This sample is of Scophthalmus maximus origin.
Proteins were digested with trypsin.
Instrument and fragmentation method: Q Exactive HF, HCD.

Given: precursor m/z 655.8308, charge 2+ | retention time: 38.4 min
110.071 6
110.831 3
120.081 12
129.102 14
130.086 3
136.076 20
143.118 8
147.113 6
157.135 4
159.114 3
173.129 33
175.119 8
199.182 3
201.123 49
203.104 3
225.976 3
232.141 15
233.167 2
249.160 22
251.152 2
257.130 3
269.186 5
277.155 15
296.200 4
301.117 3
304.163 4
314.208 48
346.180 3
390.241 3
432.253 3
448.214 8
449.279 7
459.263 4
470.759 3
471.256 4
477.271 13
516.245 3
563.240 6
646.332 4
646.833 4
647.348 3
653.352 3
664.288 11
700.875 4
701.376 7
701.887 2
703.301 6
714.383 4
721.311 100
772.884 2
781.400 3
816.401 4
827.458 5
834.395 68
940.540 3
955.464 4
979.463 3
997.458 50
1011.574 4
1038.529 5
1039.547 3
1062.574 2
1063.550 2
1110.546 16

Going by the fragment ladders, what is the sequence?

Precursor record: m/z 655.8308 | charge 2+ | neutral mass 1309.647 Da.

y ladder, starting at 19.018 for water plus a proton, read from the C-terminus:
y1 175.119: +156.101 = R
y2 232.141: +57.022 = G
y4 448.214: +216.073 = a gap that fits D + T, or E + S (order open)
y5 563.240: +115.026 = D
y6 664.288: +101.048 = T
y7 721.311: +57.023 = G
y8 834.395: +113.084 = L/I
y9 997.458: +163.063 = Y
y10 1110.546: +113.088 = L/I
Between the last y ion and the whole peptide (MH+): 200.11 = a gap that fits L/I + S, or T + V (order open)

b ladder as read from the N-terminus, with a proton (1.007) as the base:
b2 201.123: +200.116 = a gap that fits L/I + S, or T + V (order open)
b3 314.208: +113.085 = L/I
b4 477.271: +163.063 = Y

Result: <200.116>LYLGTD<216.073>GR, incomplete where a mass is shown. Leu and Ile weigh the same, so both are written L.

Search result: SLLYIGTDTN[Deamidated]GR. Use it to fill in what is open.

SL accounts for the 200.116 gap (calc. 200.116).
TN[Deamidated] accounts for the 216.073 gap (calc. 216.075).
The whole peptide comes to 1309.651 Da, against 1309.647 measured.

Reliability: probable
Annotated peaks: 136.076 (imm. Y) | 173.129 (a2+) | 175.119 (y1+) | 201.123 (b2+) | 232.141 (y2+) | 249.160 (int(LY-CO)) | 277.155 (int(LY)) | 296.200 (b3-H2O+) | 314.208 (b3+) | 390.241 (int(LLY)) | 448.214 (y4+) | 449.279 (a4+) | 459.263 (b4-H2O+) | 477.271 (b4+) | 563.240 (y5+) | 646.833 (parent-H2O++) | 664.288 (y6+) | 703.301 (y7-H2O+) | 721.311 (y7+) | 834.395 (y8+) | 997.458 (y9+) | 1110.546 (y10+)